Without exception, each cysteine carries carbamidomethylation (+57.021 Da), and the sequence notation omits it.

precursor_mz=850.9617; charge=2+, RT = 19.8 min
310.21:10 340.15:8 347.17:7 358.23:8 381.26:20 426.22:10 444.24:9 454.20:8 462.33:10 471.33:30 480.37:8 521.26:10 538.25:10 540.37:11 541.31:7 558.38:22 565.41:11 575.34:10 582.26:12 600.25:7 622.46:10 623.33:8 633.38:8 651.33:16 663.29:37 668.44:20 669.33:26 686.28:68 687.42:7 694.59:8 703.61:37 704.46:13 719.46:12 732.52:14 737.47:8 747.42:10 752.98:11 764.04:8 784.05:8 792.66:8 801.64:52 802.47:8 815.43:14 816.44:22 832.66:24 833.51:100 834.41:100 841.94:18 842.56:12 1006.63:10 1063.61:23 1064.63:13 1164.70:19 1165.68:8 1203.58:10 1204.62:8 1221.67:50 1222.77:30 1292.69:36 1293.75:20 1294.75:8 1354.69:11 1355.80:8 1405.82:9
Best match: VPVIAGTGSNNTKDSIK (0.99)
Chemical formula: C72H125N21O26
Matched intensity: 36%
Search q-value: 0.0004
Source protein: 4-hydroxy-tetrahydrodipicolinate synthase (dapA, Q04796)
Location: 72-88
Protein's organism: Bacillus subtilis
Residues the ladder does not order: S9-D14, S15-K17
Fragment ions:
y3 347.17
a4 381.26
y4-H2O 444.24
y4 or b5-H2O 462.33
b5 480.37
y14-H2O++ 694.59
y14++ 703.61
y15++ 752.98
y16++ 801.64
p-H2O++ 841.94
y9 1006.63
y10 1063.61
y10 iso1 1064.63
y11 1164.70
y11 iso1 1165.68
y12-H2O 1203.58
y12 1221.67
y12 iso1 1222.77
y13 1292.69
y13 iso1 1293.75
b14 1354.69
b14 iso1 1355.80
y14 1405.82

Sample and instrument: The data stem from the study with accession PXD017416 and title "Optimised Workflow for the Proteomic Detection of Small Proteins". Sample from Bacillus subtilis subsp. subtilis str. 168. Sample details: strain: 168 trp+; material: cells (intracellular proteins); extract: Arg-C digest; method: LTQ Orbitrap Elite, CID. Fragmented using CID. Fragment masses are of low resolution, good to about 0.5 m/z.